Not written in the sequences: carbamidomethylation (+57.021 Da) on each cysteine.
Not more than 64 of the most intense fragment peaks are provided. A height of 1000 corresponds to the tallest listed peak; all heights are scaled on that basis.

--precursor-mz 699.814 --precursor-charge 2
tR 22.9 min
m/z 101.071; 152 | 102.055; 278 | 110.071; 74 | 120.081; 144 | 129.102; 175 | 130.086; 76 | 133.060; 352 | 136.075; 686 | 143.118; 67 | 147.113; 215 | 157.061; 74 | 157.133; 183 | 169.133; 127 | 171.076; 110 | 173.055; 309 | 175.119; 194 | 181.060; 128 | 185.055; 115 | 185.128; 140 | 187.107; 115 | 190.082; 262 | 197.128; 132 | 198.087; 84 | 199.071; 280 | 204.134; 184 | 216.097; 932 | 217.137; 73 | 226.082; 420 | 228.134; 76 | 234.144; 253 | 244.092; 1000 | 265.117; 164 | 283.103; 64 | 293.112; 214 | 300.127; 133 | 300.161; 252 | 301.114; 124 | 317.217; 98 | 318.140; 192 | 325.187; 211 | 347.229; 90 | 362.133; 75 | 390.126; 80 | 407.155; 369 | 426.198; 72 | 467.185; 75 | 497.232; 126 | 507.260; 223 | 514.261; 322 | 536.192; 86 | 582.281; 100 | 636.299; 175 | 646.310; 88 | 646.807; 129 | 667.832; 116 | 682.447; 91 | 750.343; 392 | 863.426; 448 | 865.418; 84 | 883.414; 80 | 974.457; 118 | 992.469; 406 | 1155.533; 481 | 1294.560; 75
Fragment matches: 147.113 = y1; 234.144 = y2; 347.229 = y3; 507.260 = y4; 636.299 = y5; 750.343 = y6; 863.426 = y7; 992.469 = y8; 1155.533 = y9; 244.092 = b2; 407.155 = b3; 536.192 = b4; 129.102 = y1-H2O; 130.086 = y1-NH3; 974.457 = y8-H2O; 226.082 = b2-H2O; 390.126 = b3-NH3; 216.097 = a2; 228.134 = int LN; 265.117 = int EY-CO; 293.112 = int EY; 102.055 = immonium E; 136.075 = immonium Y
Match: NEYELNECLSK (99%)
Elemental formula: C58H91N15O23S
Bonds covered: 9 of 10
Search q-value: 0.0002
Protein: Tropinone reductase homolog At1g07440 (At1g07440, P0DKI3)
Position in protein: 47-57
Precursor neutral mass: 1397.613 Da
Stretches of unproven order: N1-E2

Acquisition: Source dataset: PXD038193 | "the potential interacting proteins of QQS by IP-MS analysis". Sample species: Arabidopsis thaliana. Experimental condition: material: anthers; time: flower stage 12-15; genotype: wild type; extract: anti-FLAG immunoprecipitation. The proteins had been digested by trypsin. Acquisition details: instrument LTQ, fragmentation HCD.